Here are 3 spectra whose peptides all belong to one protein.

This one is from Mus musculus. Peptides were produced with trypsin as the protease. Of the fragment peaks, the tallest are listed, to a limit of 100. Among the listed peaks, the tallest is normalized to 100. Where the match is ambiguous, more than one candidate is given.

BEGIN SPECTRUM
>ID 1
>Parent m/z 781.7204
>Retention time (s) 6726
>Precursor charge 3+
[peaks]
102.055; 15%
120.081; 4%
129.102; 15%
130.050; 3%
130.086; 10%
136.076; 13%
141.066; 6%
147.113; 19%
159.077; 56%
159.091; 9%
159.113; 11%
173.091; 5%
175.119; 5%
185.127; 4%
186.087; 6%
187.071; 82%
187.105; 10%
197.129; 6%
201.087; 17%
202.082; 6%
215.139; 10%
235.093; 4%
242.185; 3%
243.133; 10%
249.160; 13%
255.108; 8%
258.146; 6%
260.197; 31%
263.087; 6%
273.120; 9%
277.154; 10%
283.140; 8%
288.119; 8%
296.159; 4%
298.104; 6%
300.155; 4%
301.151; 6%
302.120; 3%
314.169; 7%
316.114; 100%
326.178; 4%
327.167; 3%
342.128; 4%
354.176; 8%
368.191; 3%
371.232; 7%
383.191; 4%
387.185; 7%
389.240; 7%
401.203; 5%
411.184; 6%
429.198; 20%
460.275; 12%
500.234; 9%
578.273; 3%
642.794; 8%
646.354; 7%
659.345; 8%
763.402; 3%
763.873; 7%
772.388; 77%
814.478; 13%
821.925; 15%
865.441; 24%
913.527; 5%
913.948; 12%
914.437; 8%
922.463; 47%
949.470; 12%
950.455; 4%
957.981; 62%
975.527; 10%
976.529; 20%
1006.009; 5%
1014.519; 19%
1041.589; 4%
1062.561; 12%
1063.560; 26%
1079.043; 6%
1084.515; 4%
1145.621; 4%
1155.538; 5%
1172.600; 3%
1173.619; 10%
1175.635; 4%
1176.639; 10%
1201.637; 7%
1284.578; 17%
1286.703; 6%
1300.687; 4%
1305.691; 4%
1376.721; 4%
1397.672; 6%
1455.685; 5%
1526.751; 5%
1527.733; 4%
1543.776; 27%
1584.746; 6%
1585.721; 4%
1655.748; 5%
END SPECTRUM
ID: DAELANSVPEGDRETLWAELK - 99%
Peak assignments: 147.11 [y1 +K]; 260.20 [y2 +L]; 389.24 [y3 +E]; 460.28 [y4 +A]; 646.35 [y5 +W]; 1145.62 [y9]; 659.35 [y11++ +GD]; 1543.78 [y13 +PE]; 772.39 [y13++]; 821.93 [y14++ +V]; 865.44 [y15++ +S]; 922.46 [y16++ +N]; 957.98 [y17++ +A]; 1014.52 [y18++ +L]; 1079.04 [y19++ +E]; 187.07 [b2 +DA]; 316.11 [b3 +E]; 429.20 [b4 +L]; 500.23 [b5 +A]; 129.10 [y1-H2O]; 130.09 [y1-NH3]; 242.19 [y2-H2O]; 371.23 [y3-H2O]; 1526.75 [y13-NH3]; 763.87 [y13-NH3++]; 913.95 [y16-NH3++]; 949.47 [y17-NH3++]; 1006.01 [y18-NH3++]; 298.10 [b3-H2O]; 411.18 [b4-H2O]; 159.08 [a2]; 288.12 [a3]; 401.20 [a4]; 173.09 [internal AE-CO]; 185.13 [internal LA]; 186.09 [internal AN]; 197.13 [internal VP]; 201.09 [internal AE]; 202.08 [internal NS]; 215.14 [internal TL]; 243.13 [internal EL]; 255.11 [internal ANS-H2O]; 273.12 [internal ANS]; 283.14 [internal NSV-H2O]; 296.16 [internal AEL-H2O]; 301.15 [internal NSV]; 314.17 [internal AEL]; 383.19 [internal VPEG]; 102.06 [Imm-E]; 159.09 [Imm-W]

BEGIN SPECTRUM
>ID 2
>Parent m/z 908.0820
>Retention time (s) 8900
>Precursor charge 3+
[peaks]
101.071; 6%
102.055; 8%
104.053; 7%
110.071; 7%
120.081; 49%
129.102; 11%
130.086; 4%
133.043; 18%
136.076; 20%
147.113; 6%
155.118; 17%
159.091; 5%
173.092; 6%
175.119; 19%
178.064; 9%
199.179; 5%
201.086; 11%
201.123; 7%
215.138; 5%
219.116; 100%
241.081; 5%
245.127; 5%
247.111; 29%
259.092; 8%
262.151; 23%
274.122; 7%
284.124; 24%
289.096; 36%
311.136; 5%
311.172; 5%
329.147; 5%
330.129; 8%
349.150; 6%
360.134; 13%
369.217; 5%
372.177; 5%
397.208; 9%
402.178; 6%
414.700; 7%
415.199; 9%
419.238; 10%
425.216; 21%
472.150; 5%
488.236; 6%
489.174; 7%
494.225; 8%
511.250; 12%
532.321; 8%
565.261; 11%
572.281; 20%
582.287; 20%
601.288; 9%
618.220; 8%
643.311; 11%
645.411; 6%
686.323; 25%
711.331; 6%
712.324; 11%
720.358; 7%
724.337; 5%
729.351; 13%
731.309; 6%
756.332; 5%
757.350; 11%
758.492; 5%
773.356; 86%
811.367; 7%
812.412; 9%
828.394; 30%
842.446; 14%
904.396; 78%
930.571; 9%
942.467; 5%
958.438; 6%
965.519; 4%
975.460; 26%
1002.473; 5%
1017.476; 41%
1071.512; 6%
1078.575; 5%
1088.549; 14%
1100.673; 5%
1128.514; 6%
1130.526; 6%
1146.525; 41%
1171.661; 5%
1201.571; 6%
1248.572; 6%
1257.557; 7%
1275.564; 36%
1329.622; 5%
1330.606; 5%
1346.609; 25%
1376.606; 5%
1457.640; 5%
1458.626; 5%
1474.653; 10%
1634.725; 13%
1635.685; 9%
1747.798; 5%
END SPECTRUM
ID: M(ox)VPADLNAFLC(cam)QAEELMSNFYSR - 99%
Peak assignments: 175.12 [y1 +R]; 262.15 [y2 +S]; 425.22 [y3 +Y]; 572.28 [y4 +F]; 686.32 [y5 +N]; 773.36 [y6 +S]; 904.40 [y7 +M]; 1017.48 [y8 +L]; 1146.53 [y9 +E]; 1275.56 [y10 +E]; 1346.61 [y11 +A]; 1474.65 [y12 +Q]; 247.11 [b2 +M(ox)V]; 415.20 [b4 +PA]; 643.31 [b6 +DL]; 757.35 [b7 +N]; 828.39 [b8 +A]; 975.46 [b9 +F]; 1088.55 [b10 +L]; 1248.57 [b11 +C(cam)]; 245.13 [y2-NH3]; 756.33 [y6-NH3]; 1128.51 [y9-H2O]; 1257.56 [y10-H2O]; 1457.64 [y12-NH3]; 811.37 [b8-NH3]; 958.44 [b9-NH3]; 1071.51 [b10-NH3]; 219.12 [a2]; 173.09 [internal AE-CO]; 201.09 [internal AE]; 241.08 [internal EE-H2O]; 259.09 [internal EE]; 274.12 [internal LC(cam)]; 284.12 [internal PAD]; 289.10 [internal C(cam)Q]; 311.14 [internal FY]; 329.15 [internal QAE]; 330.13 [internal AEE]; 349.15 [internal SNF]; 360.13 [internal C(cam)QA]; 372.18 [internal EEL]; 397.21 [internal PADL]; 402.18 [internal LC(cam)Q]; 489.17 [internal C(cam)QAE]; 511.25 [internal PADLN]; 582.29 [internal PADLNA]; 101.07 [Imm-Q]; 102.06 [Imm-E]; 104.05 [Imm-M]; 120.08 [Imm-F]; 133.04 [Imm-C(cam)]; 136.08 [Imm-Y]

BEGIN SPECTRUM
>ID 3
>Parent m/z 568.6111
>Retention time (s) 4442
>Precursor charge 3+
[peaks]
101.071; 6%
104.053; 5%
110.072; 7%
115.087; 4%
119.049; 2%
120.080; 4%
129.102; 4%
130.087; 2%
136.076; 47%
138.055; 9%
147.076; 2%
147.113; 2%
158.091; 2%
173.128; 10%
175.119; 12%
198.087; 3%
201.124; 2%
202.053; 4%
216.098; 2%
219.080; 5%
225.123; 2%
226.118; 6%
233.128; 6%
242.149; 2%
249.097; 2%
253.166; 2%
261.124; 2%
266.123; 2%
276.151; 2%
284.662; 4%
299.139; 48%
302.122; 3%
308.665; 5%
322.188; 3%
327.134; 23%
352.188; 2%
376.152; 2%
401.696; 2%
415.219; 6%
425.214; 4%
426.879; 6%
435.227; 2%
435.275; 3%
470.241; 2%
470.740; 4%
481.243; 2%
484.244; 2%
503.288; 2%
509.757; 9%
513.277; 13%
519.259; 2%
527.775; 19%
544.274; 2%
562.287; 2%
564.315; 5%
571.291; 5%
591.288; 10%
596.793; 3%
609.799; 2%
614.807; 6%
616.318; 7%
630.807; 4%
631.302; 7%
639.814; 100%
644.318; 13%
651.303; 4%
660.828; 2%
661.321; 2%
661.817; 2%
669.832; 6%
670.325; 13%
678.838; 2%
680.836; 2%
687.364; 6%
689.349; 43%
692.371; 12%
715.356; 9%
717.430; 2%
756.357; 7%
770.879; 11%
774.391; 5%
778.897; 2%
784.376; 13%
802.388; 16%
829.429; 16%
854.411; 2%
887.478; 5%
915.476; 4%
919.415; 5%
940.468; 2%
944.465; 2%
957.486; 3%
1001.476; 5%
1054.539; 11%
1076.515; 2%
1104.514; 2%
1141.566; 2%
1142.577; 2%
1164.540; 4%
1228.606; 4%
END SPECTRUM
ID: YYVPYGGPRPESYR - 99%
Peak assignments: 175.12 [y1 +R]; 425.21 [y3 +SY]; 651.30 [y5 +PE]; 481.24 [y8++ +GPR]; 509.76 [y9++ +G]; 591.29 [y10++ +Y]; 639.81 [y11++ +P]; 426.88 [y11+++]; 689.35 [y12++ +V]; 770.88 [y13++ +Y]; 327.13 [b2 +YY]; 158.09 [y1-NH3]; 944.47 [y8-NH3]; 1001.48 [y9-NH3]; 1164.54 [y10-NH3]; 630.81 [y11-H2O++]; 680.84 [y12-NH3++]; 631.30 [b11-H2O++]; 756.36 [b13-H2O++]; 299.14 [a2]; 233.13 [internal PY-CO]; 261.12 [internal PY]; 136.08 [Imm-Y]
Probably mixed in: IRENMASLQSSPQHQELFR (4+), giving 322.19 [y2]; 513.28 [b4]; 564.32 [y4]; 644.32 [b5]; 692.37 [y5]; 715.36 [b6]; 802.39 [b7]; 829.43 [y6]; 915.48 [b8]; 957.49 [y7]; 1054.54 [y8]; 1141.57 [y9]; 1228.61 [y10]

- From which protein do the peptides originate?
  Trehalase (Treh, Q9JLT2).

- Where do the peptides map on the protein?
  YYVPYGGPRPESYR (275-288), DAELANSVPEGDRETLWAELK (290-310), MVPADLNAFLCQAEELMSNFYSR (341-363).

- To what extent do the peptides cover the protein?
  A total of 58 of 576 residues (10%).